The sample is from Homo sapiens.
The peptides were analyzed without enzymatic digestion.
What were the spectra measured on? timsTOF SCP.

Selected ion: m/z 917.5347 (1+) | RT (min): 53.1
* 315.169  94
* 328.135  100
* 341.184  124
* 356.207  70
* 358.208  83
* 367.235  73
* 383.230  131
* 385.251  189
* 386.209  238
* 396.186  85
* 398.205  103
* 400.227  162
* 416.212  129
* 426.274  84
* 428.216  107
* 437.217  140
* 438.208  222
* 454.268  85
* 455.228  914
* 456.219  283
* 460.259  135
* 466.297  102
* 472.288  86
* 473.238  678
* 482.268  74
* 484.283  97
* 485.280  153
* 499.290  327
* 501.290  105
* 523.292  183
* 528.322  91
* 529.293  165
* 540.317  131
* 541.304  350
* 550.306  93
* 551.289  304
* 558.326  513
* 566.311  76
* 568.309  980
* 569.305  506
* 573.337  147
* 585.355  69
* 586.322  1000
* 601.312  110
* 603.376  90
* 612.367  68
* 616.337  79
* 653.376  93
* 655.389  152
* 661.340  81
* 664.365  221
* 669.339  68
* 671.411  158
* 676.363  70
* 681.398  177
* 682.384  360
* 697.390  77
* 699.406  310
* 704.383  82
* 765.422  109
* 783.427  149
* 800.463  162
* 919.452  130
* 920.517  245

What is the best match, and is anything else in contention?
SLNTGIITV
Conf.: 0.98
Alternative assignments: none found

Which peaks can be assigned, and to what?
b3 (315.17); internal TGII (385.25); internal LNTG (386.21); b4-H2O (398.21); b4 (416.21); b5-H2O (455.23); b5-NH3 (456.22); b5 (473.24); a6 (558.33); b6-H2O (568.31); b6-NH3 (569.31); y6-H2O (585.36); b6 (586.32); y6 (603.38); a7 (671.41); b7-H2O (681.40); b7-NH3 (682.38); b7 (699.41); b8-NH3 (783.43); b8 (800.46)

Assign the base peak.
The signal at m/z 586.322 corresponds to b6, namely the first 6 residues (SLNTGI), charge 1+.

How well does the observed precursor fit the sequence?
Expected m/z 917.5302; deviation +4.9 ppm.

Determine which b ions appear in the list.
b3, b4, b5, b6, b7 and b8.

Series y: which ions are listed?
y6.